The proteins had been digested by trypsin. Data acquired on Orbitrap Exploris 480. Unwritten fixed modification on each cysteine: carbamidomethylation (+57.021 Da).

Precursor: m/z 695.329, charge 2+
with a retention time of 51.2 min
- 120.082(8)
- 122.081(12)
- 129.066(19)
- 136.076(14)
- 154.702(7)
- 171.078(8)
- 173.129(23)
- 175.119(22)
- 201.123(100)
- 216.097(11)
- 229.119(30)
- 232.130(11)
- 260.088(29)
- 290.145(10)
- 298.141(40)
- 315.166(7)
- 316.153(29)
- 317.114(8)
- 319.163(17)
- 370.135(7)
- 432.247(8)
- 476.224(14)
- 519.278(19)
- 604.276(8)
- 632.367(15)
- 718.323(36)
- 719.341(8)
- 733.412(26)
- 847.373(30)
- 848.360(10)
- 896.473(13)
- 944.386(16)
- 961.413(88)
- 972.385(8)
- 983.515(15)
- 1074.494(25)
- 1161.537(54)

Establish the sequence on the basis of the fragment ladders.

From precursor m/z 695.329 and charge 2+, the neutral mass comes to 1388.643 Da.

Reading from the C-terminal end, the y series starts at water plus a proton (19.018):
y1 175.119: +156.101 = R
y2 290.145: +115.026 = D
y3 476.224: +186.079 = W
y4 604.276: +128.052 = Q
y5 718.323: +114.047 = N
y6 847.373: +129.050 = E
y7 961.413: +114.040 = N
y8 1074.494: +113.081 = L/I
y9 1161.537: +87.043 = S
MH+ exceeds the last y ion by 228.11, corresponding to a gap that may be D + L/I, or E + V (this step gives no order)

We read the b series from the N-terminus, starting from a proton (1.007):
b2 229.119: +228.112 = a gap that may be D + L/I, or E + V, or M + P (this step gives no order)
b3 316.153: +87.034 = S

What the steps support is <228.112>SLNENQWDR; they leave the rest open. Any L could be I.

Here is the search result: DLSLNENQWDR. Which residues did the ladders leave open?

228.112 Da is DL, whose residues add up to 228.111.
The peptide's calculated mass is 1388.632 Da.

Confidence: 0.90
Ions assigned: 175.12 = y1, 201.12 = a2, 229.12 = b2, 290.15 = y2, 298.14 = b3-H2O, 315.17 = internal-SLN, 316.15 = b3, 476.22 = y3, 604.28 = y4, 718.32 = y5, 847.37 = y6, 944.39 = y7-NH3, 961.41 = y7, 1074.49 = y8, 1161.54 = y9